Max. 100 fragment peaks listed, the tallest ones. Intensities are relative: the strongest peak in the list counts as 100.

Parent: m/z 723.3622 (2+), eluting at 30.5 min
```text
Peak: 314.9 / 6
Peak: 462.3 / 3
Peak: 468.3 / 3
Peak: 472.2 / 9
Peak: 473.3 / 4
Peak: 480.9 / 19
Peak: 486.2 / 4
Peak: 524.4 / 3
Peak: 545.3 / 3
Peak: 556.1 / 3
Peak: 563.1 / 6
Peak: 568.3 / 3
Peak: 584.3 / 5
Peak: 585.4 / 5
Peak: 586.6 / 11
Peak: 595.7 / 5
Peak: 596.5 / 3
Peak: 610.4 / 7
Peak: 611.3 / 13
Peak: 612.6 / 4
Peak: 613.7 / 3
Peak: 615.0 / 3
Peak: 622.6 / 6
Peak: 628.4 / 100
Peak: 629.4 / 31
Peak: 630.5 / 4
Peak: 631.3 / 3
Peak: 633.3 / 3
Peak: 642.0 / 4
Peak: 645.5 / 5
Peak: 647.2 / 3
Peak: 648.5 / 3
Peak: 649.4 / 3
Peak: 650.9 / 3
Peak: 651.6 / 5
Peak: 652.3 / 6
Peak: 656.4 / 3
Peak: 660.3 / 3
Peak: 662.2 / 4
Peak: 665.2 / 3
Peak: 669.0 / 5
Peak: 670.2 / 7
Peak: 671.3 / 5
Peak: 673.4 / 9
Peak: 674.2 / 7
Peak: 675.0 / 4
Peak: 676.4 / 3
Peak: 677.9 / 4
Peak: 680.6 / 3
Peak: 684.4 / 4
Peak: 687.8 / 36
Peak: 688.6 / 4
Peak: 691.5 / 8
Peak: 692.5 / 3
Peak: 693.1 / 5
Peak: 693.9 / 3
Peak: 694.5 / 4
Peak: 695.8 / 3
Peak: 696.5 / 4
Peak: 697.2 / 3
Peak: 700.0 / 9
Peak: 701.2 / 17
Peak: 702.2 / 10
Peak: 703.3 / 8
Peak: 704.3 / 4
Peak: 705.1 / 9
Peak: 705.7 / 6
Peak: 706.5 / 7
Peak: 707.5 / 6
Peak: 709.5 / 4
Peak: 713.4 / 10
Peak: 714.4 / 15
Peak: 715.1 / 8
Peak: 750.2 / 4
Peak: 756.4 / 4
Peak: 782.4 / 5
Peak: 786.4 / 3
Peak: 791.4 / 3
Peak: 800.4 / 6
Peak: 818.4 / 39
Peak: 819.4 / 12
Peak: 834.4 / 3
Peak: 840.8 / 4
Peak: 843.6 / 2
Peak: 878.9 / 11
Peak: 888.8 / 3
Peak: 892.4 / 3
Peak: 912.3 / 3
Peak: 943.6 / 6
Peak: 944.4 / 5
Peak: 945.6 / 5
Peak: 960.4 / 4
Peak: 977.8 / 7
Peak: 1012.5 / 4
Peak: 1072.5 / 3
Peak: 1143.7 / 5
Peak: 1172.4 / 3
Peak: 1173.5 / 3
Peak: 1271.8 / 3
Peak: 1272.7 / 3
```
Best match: VGVTEGC(cam)DPTRVR - 99%
Modifications: carbamidomethylation on C7; Chemical formula: C58H100N20O21S; Calculated monoisotopic mass: 1444.7093 Da; Share of listed intensity explained: 37%; Bonds covered: 2 of 12; Protein match: Filamin-C (Flnc, Q8VHX6); Taxon: Mus musculus; Observed mass: 1444.710 Da; Order taken from the database: V1-E5, G6-D8, P9-R13
Explained peaks: 468.3 b5-H2O; 480.9 y8 2+; 486.2 b5; 586.6 b11 2+ or y10-H2O 2+; 610.4 y5-H2O; 611.3 y5-NH3; 628.4 y5; 629.4 y5 13C; 714.4 precursor-H2O 2+; 800.4 b8-H2O; 818.4 b8; 819.4 b8 13C; 960.4 y8

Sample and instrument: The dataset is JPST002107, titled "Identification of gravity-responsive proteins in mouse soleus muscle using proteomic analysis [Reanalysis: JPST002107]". The sample material stems from Mus musculus. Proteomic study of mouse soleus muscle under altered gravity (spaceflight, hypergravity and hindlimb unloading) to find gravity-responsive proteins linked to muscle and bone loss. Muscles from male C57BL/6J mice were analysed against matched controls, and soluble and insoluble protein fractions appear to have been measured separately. Sample details: strain: C57BL/6J; material: soleus muscle; treatment: hypergravity. The proteins were cleaved with trypsin. Data acquired on LTQ Orbitrap Elite. Fragment tolerance: 0.5 m/z.